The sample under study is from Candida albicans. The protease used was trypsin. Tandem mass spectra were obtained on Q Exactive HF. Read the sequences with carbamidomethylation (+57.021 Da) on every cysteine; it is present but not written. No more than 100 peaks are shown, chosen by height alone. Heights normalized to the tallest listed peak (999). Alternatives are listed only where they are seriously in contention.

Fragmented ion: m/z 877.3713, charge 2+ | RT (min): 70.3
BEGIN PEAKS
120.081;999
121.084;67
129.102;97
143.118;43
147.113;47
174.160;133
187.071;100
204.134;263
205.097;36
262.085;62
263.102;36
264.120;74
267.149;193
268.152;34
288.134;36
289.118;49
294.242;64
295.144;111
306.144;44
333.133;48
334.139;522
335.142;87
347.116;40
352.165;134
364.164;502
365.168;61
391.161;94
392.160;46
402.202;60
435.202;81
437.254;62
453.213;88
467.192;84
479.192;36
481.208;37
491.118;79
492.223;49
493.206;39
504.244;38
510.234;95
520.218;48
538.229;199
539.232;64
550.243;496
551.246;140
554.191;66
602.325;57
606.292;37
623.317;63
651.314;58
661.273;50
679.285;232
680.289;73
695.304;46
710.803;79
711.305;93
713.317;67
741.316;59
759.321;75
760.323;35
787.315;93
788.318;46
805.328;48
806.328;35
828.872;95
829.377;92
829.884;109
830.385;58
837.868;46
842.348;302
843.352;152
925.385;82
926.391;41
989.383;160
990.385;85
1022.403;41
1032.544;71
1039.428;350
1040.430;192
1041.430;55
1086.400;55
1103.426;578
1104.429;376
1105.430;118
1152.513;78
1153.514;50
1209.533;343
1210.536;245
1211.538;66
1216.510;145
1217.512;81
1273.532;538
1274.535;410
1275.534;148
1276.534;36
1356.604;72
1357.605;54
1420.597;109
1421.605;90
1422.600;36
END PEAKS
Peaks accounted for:
147.113  y(1) +K
204.134  y(2) +G
364.164  y(3) +C
550.243  y(4) +W
679.285  y(5) +E
842.348  y(6) +Y
989.383  y(7) +M[Oxidation]
1103.426  y(8) +N
1216.510  y(9) +I
1273.532  y(10) +G
1420.597  y(11) +F
710.803  y(11) 2+
187.071  b(2) +AD
334.139  b(3) +F
481.208  b(4) +F
538.229  b(5) +G
651.314  b(6) +I
129.102  y(1)-H2O
661.273  y(5)-H2O
925.385  y(7)-CH4SO
1039.428  y(8)-CH4SO
1086.400  y(8)-NH3
1152.513  y(9)-CH4SO
1209.533  y(10)-CH4SO
1356.604  y(11)-CH4SO
520.218  b(5)-H2O
306.144  a(3)
453.213  a(4)
510.234  a(5)
623.317  a(6)
205.097  internal FG
262.085  internal NM[Oxidation]
263.102  internal DF
267.149  internal FF-CO
295.144  internal FF
347.116  internal WC
352.165  internal FFG
467.192  internal DFFG
479.192  internal YEW
554.191  internal NM[Oxidation]YE
120.081  Imm-F
121.084  Imm-F isotope
268.152  internal FF-CO isotope
335.142  b(3) isotope
365.168  y(3) isotope
539.232  b(5) isotope
551.246  y(4) isotope
680.289  y(5) isotope
711.305  y(11) 2+ isotope
843.352  y(6) isotope
926.391  y(7)-CH4SO isotope
990.385  y(7) isotope
1040.430  y(8)-CH4SO isotope
1041.430  y(8)-CH4SO 2nd isotope
1104.429  y(8) isotope
1105.430  y(8) 2nd isotope
1153.514  y(9)-CH4SO isotope
1210.536  y(10)-CH4SO isotope
1211.538  y(10)-CH4SO 2nd isotope
1217.512  y(9) isotope
1274.535  y(10) isotope
1275.534  y(10) 2nd isotope
1276.534  y(10) 3rd isotope
1357.605  y(11)-CH4SO isotope
1421.605  y(11) isotope
1422.600  y(11) 2nd isotope
Interpretation: ADFFGINM[Oxidation]YEWCGK (99%)
Modifications: oxidation on M8
Elemental formula: C80H108N18O23S2
Theoretical neutral mass: 1752.7276 Da
Mass error: +0.2 ppm
Backbone bonds with an ion: 12 of 13
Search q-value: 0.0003
Taxon: Candida albicans
Residues the ladder does not order: A1-D2